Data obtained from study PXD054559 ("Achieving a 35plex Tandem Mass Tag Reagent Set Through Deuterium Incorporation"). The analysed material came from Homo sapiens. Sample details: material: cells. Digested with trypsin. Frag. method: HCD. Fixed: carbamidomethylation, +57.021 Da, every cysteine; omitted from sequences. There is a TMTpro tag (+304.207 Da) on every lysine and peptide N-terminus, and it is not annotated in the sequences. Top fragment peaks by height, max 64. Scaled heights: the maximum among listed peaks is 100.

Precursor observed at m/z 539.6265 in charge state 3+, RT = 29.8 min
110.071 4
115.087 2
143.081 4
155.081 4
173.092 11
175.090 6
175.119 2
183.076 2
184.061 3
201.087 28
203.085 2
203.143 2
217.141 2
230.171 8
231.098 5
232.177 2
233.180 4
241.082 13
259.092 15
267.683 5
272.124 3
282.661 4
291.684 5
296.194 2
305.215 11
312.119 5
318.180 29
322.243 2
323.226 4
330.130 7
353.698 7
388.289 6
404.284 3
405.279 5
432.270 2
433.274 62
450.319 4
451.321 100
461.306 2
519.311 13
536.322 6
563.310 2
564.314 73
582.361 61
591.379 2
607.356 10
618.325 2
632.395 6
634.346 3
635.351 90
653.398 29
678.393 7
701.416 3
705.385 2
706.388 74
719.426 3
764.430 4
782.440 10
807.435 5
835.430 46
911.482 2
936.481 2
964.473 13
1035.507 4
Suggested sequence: QMAAEEAMK (confidence 99%)
Chemical formula: C56[13C]14H119N13[15N]4O21S2
Calculated monoisotopic mass: 1615.8559 Da
Precursor error: +1.1 ppm
Intensity explained: 84%
Backbone bonds with an ion: 8 of 8
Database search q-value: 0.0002
From protein: Double-stranded RNA-specific adenosine deaminase (ADAR, P55265)
Measured neutral mass: 1615.858 Da
Matched peaks: y(1) at 451.321; y(2) at 582.361; y(2) 2+ at 291.684; y(3) at 653.398; y(4) at 782.440; y(5) at 911.482; b(1) at 433.274; b(2) at 564.314; b(3) at 635.351; b(4) at 706.388; b(5) at 835.430; b(6) at 964.473; b(7) at 1035.507; y(4)-H2O at 764.430; b(3)-NH3 at 618.325; a(1) at 405.279; a(2) at 536.322; a(3) at 607.356; a(4) at 678.393; a(5) at 807.435; a(6) at 936.481; AA-CO internal at 115.087; AA internal at 143.081; AE-CO internal at 173.092; MA-CO internal at 175.090; AE-H2O internal at 183.076; AE internal at 201.087; MA internal at 203.085; EE-CO internal at 231.098; EE-H2O internal at 241.082; EE internal at 259.092; AAE internal at 272.124; AEE-H2O internal at 312.119; AEE internal at 330.130; whole tag at 305.215